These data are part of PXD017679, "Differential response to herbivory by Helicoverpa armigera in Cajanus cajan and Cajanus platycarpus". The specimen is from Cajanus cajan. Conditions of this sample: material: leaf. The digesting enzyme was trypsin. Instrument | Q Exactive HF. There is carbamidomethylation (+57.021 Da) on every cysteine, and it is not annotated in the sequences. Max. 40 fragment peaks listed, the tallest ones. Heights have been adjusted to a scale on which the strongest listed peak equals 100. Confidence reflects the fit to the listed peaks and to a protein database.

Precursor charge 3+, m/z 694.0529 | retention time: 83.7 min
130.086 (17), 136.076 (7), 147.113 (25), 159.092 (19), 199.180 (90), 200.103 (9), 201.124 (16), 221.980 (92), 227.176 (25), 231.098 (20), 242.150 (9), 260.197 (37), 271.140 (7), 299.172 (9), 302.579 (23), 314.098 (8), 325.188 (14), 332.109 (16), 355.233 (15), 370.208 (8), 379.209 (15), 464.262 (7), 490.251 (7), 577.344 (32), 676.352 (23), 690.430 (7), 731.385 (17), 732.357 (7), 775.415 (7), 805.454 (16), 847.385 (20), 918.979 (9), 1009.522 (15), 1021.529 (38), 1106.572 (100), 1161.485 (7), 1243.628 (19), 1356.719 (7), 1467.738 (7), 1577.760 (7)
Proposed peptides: {"LIQAAVQLHPSFVSVDDIK": "very high, 99%"}
Monoisotopic mass: 2079.1364 Da
Protein match: Endo-1,3,1,4-beta-D-glucanase (KK1_004468, A0A151STQ6)
Taxon: Cajanus cajan
Measured neutral mass: 2079.137 Da
Order not fixed by the main ion series: A4-Q7, S11-F12, S14-V15
Peak identities:
130.086 y1-NH3
147.113 y1
199.180 a2
200.103 int QA
227.176 b2
242.150 int IQ
260.197 y2
271.140 int QAA
299.172 int AVQ
355.233 b3
370.208 int QAAV
379.209 y7-H2O++
490.251 y4
676.352 y6
775.415 y7
918.979 y17-NH3++
1009.522 y9
1106.572 y10
1243.628 y11
1356.719 y12
1467.738 y13-NH3